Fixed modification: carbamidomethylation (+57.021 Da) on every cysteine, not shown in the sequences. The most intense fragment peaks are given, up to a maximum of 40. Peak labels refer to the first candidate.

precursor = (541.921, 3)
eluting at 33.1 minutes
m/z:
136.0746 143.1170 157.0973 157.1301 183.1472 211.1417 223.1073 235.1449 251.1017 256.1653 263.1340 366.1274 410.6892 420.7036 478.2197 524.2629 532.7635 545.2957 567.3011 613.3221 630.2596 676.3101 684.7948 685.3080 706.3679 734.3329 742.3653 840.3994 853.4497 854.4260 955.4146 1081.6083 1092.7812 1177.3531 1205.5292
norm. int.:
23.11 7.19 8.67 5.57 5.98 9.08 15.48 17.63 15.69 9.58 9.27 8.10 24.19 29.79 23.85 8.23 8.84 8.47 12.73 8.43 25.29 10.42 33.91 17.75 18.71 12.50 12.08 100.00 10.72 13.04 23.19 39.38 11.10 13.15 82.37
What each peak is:
630.2596	y5
840.3994	y7 +PI
420.7036	y7^2
955.4146	y8 +D
478.2197	y8^2
1205.5292	y10 +SY
684.7948	y11^2 +Y
734.3329	y12^2 +V
157.0973	b2 +GV
256.1653	b3 +V
183.1472	internal PI-CO
211.1417	internal PI
223.1073	internal YS-CO
251.1017	internal YS
366.1274	internal SYD
136.0746	immonium Y
Proposed sequence: GVVYSYDPIGHCEK - 0.90
Elemental formula: C72H106N18O23S | Intensity explained: 62% | Bond coverage: 6 of 13 | Protein: Proteasome subunit beta type-1 (Prosbeta6, P40304) | Position in protein: 139-152 | Species: Drosophila melanogaster | Order not fixed by the main ion series: G1-V2, S5-Y6, P8-I9, G10-K14

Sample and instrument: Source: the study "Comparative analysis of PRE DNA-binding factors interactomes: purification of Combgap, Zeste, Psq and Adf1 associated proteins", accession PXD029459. The biological material was derived from Drosophila melanogaster. Experimental condition: strain: S2 cells; material: nuclear extract; extract: immunoprecipitation eluate. Proteolytic enzyme: trypsin. The spectra were recorded on Orbitrap Fusion Lumos.